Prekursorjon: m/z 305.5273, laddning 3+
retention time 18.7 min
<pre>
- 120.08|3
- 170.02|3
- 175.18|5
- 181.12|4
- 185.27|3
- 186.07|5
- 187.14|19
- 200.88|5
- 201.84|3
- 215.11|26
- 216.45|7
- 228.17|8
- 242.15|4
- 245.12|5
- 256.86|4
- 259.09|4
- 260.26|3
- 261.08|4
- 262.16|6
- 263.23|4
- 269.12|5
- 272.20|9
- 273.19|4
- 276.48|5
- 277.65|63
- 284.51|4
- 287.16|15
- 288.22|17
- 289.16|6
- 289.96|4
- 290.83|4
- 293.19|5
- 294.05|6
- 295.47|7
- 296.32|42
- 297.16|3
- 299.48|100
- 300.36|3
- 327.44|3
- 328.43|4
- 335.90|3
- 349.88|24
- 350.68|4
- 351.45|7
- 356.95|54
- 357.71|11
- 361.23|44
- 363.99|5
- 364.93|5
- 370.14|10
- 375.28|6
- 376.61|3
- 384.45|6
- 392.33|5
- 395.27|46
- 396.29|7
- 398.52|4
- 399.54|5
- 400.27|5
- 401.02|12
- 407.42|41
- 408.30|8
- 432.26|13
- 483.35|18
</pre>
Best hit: GQILAALTK (0.60)
Measured neutral mass: 913.560 Da
Ion assignments:
ion	m/z
b2	186.07
b6^2+	277.65
y3	361.23
y4	432.26
b5	483.35

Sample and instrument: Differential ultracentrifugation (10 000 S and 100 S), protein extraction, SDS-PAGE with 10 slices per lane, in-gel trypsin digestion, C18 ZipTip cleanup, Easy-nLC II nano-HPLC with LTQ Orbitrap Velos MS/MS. Proteolysis was carried out with trypsin. Fragmentation was carried out by CID, with LTQ Orbitrap Velos as the instrument. Fragment masses are of low resolution, good to about 0.5 m/z.